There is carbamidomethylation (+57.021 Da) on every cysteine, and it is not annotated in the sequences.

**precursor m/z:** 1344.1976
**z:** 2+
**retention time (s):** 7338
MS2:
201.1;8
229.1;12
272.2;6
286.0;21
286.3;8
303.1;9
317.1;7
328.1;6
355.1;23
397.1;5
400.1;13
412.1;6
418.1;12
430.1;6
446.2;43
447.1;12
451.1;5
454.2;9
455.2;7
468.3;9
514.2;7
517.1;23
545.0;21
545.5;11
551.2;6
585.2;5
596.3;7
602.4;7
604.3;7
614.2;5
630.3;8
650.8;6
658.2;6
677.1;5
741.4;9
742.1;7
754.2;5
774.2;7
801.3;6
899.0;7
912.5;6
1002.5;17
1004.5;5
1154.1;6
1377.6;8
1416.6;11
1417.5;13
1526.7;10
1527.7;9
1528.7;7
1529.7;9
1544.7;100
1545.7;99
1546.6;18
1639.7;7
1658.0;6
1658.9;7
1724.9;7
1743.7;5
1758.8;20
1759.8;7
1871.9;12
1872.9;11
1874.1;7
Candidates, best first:
- SAIPMGCVLTLPATGSESNAGAVISRK (90%)
Modifications: only the fixed ones
Chemical formula: C113H195N33O38S2
Monoisotopic mass: 2686.3782 Da
Backbone bonds with an ion: 8 of 26
Source protein: NADPH-dependent aldehyde reductase YqhD (yqhD, Q46856)
Precursor neutral mass: 2686.381 Da
Residues whose order the peaks leave open: S1-I3, P4-V8, T10-L11, P12-E17, S18-N19, A20-A22, V23-S25, R26-K27
Assigned peaks: y2 +RK at 303.1, y5 +VIS at 602.4, y8 +AGA at 801.3, y10 +SN at 1002.5, y16 at 1544.7, y18 +TL at 1758.8, y19 +L at 1871.9, b3 +SAI at 272.2, y2-NH3 at 286.0, y5-NH3 at 585.2, y16-H2O at 1526.7, y17-H2O at 1639.7, y16 isotope at 1545.7, y18 isotope at 1759.8, y19 isotope at 1872.9

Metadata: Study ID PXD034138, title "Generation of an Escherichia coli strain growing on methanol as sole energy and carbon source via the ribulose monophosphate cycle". The sample analysed here came from Escherichia coli. Digestion: trypsin. MS used: Orbitrap Fusion Lumos. Fragments were measured at unit resolution, so match them within 0.5 m/z.